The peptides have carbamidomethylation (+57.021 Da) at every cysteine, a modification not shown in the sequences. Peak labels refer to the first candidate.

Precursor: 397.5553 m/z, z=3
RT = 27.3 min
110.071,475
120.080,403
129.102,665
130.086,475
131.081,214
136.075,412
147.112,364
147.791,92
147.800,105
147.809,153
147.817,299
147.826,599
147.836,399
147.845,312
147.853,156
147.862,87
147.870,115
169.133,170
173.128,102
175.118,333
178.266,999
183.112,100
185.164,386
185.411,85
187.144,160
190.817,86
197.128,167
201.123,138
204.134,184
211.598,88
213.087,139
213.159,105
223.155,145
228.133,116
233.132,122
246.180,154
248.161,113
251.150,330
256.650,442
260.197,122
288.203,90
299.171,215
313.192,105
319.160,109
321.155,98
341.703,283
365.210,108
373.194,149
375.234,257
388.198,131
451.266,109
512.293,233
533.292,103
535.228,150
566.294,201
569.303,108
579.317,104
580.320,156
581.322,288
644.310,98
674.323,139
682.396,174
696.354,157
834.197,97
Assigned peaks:
| m/z | ion |
|---|---|
| 147.112 | y1 +K |
| 204.134 | y2 +G |
| 131.081 | y3^2 +G |
| 313.192 | y7^2 |
| 682.396 | y8 +G |
| 341.703 | y8^2 |
| 566.294 | b7 |
| 129.102 | y1-H2O |
| 130.086 | y1-NH3 |
Proposed peptide: GSLGPPGPPGLGGK
Reliability: 90%
Chemical formula: C53H87N15O16
Calculated mass: 1189.6455 Da
Explained intensity: 19%
Backbone bonds with an ion: 5 of 13
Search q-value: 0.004
Neutral mass: 1189.644 Da
Order taken from the database: G1-P6, P8-L11

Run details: Sample conditions: organism: Papio (baboon). Enzyme: trypsin. Spectra were recorded on Orbitrap Fusion Lumos using HCD fragmentation.